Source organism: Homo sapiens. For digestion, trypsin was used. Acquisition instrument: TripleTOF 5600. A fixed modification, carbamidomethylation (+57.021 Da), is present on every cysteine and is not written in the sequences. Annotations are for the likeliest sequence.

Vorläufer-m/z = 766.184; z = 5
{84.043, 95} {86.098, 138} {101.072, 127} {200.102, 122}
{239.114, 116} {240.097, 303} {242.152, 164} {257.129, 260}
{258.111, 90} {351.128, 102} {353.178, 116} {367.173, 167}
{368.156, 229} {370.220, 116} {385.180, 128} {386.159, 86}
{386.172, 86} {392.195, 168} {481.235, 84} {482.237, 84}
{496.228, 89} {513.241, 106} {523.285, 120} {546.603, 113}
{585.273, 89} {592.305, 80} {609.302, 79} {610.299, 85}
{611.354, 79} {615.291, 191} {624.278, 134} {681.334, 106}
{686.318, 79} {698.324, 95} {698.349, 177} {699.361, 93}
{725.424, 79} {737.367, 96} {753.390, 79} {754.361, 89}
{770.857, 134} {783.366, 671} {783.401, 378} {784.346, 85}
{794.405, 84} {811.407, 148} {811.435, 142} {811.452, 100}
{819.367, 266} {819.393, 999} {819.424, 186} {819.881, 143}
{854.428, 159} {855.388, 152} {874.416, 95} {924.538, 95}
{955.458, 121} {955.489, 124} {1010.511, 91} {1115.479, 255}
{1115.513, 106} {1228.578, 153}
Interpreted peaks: 615.29 [y5], 686.32 [y6 +A], 783.37 [y7 +P], 392.20 [y7 2+], 854.43 [y8 +A], 955.46 [y9 +T], 1115.48 [y10 +C], 1228.58 [y11 +L], 770.86 [y14 2+ +PSQ], 819.39 [y15 2+ +P], 546.60 [y15 3+], 200.10 [b2 +AQ], 585.27 [b5 +QEQ], 698.35 [b6 +L], 811.44 [b7 +L], 874.42 [y16-H2O 2+], 794.41 [b7-NH3], 240.10 [internal-QE-H2O], 242.15 [internal-QL], 258.11 [internal-QE], 482.24 [internal-QQQP], 513.24 [internal-QQQQ], 86.10 [imm L/I], 101.07 [imm Q]
Rank 1: AQQEQLLLQKQLQQQQQQPPSQLCTAPASSHER (90%)
Elemental formula: C160H264N52O55S; Monoisotopic mass: 3825.9180 Da; Intensity explained: 50%; Backbone bonds with an ion: 13 of 32; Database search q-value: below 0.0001; From protein: PALM2-AKAP2 fusion protein (PALM2AKAP2, Q9Y2D5); Position in protein: 504-536; Measured neutral mass: 3825.884 Da; Stretches of unproven order: A1-Q2, Q3-Q5, L8-Q18, P20-Q22, S29-R33